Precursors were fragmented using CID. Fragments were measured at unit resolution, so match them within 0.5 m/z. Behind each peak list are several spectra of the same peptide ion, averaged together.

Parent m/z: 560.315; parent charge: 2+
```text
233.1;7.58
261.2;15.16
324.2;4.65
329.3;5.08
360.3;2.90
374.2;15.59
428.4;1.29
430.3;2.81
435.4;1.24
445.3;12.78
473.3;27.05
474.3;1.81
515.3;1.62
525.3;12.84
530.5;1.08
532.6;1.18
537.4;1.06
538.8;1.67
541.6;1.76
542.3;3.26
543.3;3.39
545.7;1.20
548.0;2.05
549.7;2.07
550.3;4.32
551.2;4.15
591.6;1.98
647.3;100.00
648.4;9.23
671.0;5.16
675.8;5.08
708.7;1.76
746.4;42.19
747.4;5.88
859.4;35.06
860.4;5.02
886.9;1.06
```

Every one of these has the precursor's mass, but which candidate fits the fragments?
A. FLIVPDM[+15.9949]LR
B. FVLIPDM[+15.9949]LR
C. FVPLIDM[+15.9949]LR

A, namely FLIVPDM[+15.9949]LR. For the b and y ions, the match counts are 10 for A, 6 for B and 2 for C.

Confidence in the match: 99%
Peaks accounted for:
- a2, 233.1
- b2, 261.2
- y5++, 324.2
- b3, 374.2
- y7++, 430.3
- a4, 445.3
- b4, 473.3
- b4 iso1, 474.3
- a5, 542.3
- y4, 550.3
- y5, 647.3
- y5 iso1, 648.4
- y6, 746.4
- y6 iso1, 747.4
- y7, 859.4
- y7 iso1, 860.4